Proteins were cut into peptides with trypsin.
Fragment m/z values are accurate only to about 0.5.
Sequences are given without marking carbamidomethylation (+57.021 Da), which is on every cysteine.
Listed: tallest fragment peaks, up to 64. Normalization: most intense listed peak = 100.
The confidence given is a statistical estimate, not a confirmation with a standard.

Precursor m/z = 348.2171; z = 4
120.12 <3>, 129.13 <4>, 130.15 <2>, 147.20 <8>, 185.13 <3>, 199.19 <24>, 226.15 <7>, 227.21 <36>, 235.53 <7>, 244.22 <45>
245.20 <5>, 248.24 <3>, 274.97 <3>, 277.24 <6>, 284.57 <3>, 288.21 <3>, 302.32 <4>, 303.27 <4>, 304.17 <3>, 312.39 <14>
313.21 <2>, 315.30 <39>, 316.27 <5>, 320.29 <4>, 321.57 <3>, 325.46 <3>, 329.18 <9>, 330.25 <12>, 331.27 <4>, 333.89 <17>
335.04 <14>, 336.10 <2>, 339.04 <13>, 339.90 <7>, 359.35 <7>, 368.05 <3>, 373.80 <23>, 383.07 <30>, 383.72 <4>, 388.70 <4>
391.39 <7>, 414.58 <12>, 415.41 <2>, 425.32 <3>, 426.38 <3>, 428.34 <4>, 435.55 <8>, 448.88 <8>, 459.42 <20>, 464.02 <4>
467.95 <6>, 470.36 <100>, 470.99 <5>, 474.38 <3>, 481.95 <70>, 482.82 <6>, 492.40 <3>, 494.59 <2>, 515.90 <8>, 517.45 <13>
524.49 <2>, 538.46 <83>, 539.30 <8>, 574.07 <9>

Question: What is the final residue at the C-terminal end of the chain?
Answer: Lysine (K)

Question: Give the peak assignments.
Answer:
| m/z | ion |
|---|---|
| 147.20 | y(1) |
| 244.22 | y(2) |
| 315.30 | y(3) |
| 428.34 | y(4) |
| 227.21 | b(2) |
| 470.36 | b(4) |
| 481.95 | b(8)++ |
| 538.46 | b(9)++ |
| 574.07 | b(10)++ |
| 199.19 | a(2) |

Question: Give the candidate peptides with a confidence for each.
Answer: IIDKHLEILAPK
Reliability: firm